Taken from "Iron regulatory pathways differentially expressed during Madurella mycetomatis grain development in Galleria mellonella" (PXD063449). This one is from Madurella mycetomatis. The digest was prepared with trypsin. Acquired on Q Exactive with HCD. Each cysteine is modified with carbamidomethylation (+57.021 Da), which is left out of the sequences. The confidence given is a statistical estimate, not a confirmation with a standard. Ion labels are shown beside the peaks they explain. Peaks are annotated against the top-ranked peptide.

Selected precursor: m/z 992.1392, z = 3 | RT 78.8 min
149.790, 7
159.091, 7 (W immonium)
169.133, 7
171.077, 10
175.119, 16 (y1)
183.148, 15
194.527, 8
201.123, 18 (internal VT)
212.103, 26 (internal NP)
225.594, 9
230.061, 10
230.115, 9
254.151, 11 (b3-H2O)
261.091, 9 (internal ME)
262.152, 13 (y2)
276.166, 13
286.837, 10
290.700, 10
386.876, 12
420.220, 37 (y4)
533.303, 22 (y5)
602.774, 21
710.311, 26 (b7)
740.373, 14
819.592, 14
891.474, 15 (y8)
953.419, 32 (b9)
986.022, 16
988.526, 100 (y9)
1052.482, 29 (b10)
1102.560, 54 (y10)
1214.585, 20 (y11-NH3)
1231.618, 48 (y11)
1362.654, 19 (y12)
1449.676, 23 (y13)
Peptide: GTLEGHN(deam)GWVTSLATSMENPNMLLSASR, probability 85%
Formula: C125H200N36O44S2
Error: -0.1 ppm
Bonds covered: 13 of 27
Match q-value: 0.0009
Protein match: Guanine nucleotide-binding protein subunit beta-like protein (MMYC01_202663, A0A175WCS6)
Residues: 9-36
Organism: Madurella mycetomatis
Precursor neutral mass: 2973.396 Da
Order not fixed by the main ion series: G1-N7, G8-W9, T11-T15, N21-L23, S25-A26